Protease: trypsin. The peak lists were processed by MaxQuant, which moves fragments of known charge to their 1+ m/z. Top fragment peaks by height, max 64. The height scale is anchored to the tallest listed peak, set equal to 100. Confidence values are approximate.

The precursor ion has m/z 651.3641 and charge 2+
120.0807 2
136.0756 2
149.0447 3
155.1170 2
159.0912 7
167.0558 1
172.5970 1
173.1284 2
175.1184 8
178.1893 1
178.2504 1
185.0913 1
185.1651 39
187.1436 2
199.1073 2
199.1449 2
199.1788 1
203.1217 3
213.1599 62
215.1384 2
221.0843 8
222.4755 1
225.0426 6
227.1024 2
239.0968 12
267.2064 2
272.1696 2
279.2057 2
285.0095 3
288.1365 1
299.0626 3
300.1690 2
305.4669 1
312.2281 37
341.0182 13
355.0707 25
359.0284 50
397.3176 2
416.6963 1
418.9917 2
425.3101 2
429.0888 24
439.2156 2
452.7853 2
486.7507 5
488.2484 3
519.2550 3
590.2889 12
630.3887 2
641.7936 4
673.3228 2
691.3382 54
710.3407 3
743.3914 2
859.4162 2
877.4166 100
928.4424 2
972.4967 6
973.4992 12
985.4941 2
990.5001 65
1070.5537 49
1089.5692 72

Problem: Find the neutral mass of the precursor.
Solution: By the relation M = (m/z − 1.00728) × 2, M is 1300.714 Da.

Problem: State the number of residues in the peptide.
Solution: 11 residues.

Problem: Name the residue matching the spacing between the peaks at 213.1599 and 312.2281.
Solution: Peak-to-peak difference 99.0682; matches valine (V), residue mass 99.0684.

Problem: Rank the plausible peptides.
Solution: IVVLWTANTER
Estimated probability: 0.99

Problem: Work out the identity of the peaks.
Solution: y1 = 175.1184, y4 = 519.2550, y5 = 590.2889, y6 = 691.3382, y7 = 877.4166, y7 2+ = 439.2156, y8 = 990.5001, y9 = 1089.5692, b2 = 213.1599, b3 = 312.2281, b4 = 425.3101, y6-H2O = 673.3228, y8-H2O = 972.4967, y8-H2O 2+ = 486.7507, a2 = 185.1651, a4 = 397.3176, int(VV) = 199.1449, int(WT) = 288.1365, int(LW) = 300.1690, W immonium = 159.0912

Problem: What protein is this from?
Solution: Inositol-3-phosphate synthase (LOC113499177, A0A7E5W4A1, Trichoplusia ni), residues 223 to 233.